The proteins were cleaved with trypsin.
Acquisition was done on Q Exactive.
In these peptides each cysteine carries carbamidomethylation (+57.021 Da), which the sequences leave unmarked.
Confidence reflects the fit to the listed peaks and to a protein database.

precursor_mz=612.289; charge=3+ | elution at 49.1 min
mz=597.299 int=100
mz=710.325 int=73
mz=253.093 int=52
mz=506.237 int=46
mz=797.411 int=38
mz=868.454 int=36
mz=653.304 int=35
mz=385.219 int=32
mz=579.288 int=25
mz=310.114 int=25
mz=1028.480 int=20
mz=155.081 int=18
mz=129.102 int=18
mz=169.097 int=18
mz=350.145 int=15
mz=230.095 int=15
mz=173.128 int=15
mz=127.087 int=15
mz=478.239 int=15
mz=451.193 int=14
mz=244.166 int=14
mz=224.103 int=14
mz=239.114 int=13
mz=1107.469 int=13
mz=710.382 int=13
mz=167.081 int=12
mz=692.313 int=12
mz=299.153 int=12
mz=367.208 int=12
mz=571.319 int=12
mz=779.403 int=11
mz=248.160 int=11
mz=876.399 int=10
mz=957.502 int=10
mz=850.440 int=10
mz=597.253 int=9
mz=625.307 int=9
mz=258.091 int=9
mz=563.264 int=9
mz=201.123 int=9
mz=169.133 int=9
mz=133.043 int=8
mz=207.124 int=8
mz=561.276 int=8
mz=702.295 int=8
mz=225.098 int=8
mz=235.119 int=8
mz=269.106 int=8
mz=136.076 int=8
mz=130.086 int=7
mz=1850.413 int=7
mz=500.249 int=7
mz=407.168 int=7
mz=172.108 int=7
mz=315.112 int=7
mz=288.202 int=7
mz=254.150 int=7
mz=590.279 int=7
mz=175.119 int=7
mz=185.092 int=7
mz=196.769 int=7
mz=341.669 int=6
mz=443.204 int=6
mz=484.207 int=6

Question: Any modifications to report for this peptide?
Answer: No, there is none to report.

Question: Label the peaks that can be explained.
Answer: y(2) +TK = 248.160, y(3) +H = 385.219, y(4) +D = 500.249, y(5) +P = 597.299, y(5)++ = 299.153, y(6) +L = 710.382, y(7) +S = 797.411, y(8) +A = 868.454, y(9) +C = 1028.480, b(2) +DH = 253.093, b(3) +G = 310.114, b(4) +P = 407.168, b(5) +V = 506.237, b(6) +F = 653.304, b(7) +G = 710.325, b(9)++ +PC = 484.207, y(1)-H2O = 129.102, y(1)-NH3 = 130.086, y(3)-H2O = 367.208, y(5)-H2O = 579.288, y(7)-H2O = 779.403, y(8)-H2O = 850.440, b(7)-H2O = 692.313, b(11)-H2O = 1107.469, a(2) = 225.098, a(5) = 478.239, a(6) = 625.307, internal-GP-CO = 127.087, internal-GP = 155.081, internal-SL-CO = 173.128, internal-SL = 201.123, internal-PC-CO = 230.095, internal-HT = 239.114, internal-GPV = 254.150, internal-PC = 258.091, internal-GPC = 315.112, internal-PDH = 350.145, internal-PDHT = 451.193, imm. C(cam) = 133.043

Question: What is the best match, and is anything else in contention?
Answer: DHGPVFGPCASLPDHTK [0.99]

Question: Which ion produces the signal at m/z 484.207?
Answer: That peak, m/z 484.207, is b(9)++: the first 9 residues (DHGPVFGPC), charge 2+.

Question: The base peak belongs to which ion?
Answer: The signal at m/z 597.299 corresponds to y(5), namely the last 5 residues (PDHTK), charge 1+.

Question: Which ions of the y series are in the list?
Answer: y2, y3, y4, y5, y6, y7, y8 and y9.

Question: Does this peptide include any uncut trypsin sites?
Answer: No.